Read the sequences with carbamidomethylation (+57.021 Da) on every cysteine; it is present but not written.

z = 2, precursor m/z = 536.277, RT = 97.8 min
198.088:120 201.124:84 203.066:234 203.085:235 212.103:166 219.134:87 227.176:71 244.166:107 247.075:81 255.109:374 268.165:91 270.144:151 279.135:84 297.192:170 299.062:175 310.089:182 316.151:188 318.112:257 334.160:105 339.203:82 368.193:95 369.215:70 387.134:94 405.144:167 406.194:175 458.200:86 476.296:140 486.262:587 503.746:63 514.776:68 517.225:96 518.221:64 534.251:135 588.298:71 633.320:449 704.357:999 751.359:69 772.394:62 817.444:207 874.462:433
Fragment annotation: 406.194 (y(4)), 534.251 (y(5) +Q), 633.320 (y(6) +V), 704.357 (y(7) +A), 817.444 (y(8) +L), 874.462 (y(9) +G), 486.262 (y(10) 2+ +P), 198.088 (b(2) +(carb)-GP), 255.109 (b(3) +G), 368.193 (b(4) +L), 517.225 (y(5)-NH3), 268.165 (int PGL), 339.203 (int PGLA)
Proposed peptide: (carb)-GPGLAVQSGDK
Posterior probability: 99%
Modifications: carbamylation on the N-terminus | Share of listed intensity explained: 54% | Taxon: Homo sapiens | Measured neutral mass: 1070.539 Da

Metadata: Biological source: Homo sapiens. The sample: run type: fraction series; material: cell lysate tryptic digest; method: 2D SCX-RP UHPLC-MS/MS, long gradients; fraction: SCX flow-through. The protein sample was treated with trypsin for digestion. Fragmentation used: HCD.